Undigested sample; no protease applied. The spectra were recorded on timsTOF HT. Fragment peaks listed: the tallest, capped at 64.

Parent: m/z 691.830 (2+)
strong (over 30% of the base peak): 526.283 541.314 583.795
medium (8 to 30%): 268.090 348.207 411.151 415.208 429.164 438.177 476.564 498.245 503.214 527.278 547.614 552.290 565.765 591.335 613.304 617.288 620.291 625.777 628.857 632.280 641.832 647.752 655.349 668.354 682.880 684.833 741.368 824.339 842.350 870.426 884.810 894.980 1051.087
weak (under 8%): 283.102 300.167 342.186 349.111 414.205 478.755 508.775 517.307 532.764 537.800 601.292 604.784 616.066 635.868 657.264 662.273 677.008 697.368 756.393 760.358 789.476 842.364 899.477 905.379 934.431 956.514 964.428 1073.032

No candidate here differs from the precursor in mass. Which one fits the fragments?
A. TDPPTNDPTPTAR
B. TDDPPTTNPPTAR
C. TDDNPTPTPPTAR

The answer is B. b and y ions matched: 1 for A, 7 for B and 4 for C.

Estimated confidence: secure, 99%
Annotated peaks: 541.314 = y5, 655.349 = y6, 756.393 = y7, 526.283 = y10^2+, 583.795 = y11^2+, 429.164 = b4, 842.350 = b8, 411.151 = b4-H2O, 824.339 = b8-H2O